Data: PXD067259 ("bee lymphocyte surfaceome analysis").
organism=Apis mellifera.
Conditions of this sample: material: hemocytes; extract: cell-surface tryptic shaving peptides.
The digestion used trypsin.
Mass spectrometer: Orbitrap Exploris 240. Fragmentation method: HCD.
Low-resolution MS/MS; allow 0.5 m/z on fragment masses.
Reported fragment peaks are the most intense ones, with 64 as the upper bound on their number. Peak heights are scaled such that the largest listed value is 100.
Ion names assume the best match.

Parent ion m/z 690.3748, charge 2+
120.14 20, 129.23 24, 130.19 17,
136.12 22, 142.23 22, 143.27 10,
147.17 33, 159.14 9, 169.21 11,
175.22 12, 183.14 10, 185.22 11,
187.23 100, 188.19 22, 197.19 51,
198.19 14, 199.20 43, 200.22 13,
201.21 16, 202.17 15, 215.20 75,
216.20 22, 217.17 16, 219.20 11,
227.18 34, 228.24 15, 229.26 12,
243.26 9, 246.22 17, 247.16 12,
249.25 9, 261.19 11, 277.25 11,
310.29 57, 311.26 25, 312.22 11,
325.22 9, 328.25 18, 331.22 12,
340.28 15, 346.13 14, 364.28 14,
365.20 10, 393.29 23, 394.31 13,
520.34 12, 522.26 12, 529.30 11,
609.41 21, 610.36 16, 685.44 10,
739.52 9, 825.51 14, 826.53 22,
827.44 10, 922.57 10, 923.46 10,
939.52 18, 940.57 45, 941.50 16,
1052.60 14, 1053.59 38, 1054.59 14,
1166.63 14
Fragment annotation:
| m/z | ion |
|---|---|
| 120.14 | imm F |
| 129.23 | y1-H2O |
| 147.17 | y1 |
| 187.23 | a2 |
| 197.19 | b2-H2O |
| 215.20 | b2 |
| 246.22 | y2 |
| 310.29 | b3-H2O |
| 328.25 | b3 |
| 393.29 | y3 |
| 522.26 | y4 |
| 609.41 | y5 |
| 825.51 | y7 |
| 939.52 | y8 |
| 1052.60 | y9 |
Possible sequences: {"ITILNSESEFVK": "very high, 99%"}
Formula: C62H102N14O21
Share of listed intensity explained: 39%
Cleavages seen: 9 of 11
Precursor neutral mass: 1378.735 Da
Order taken from the database: I1-T2, S6-E7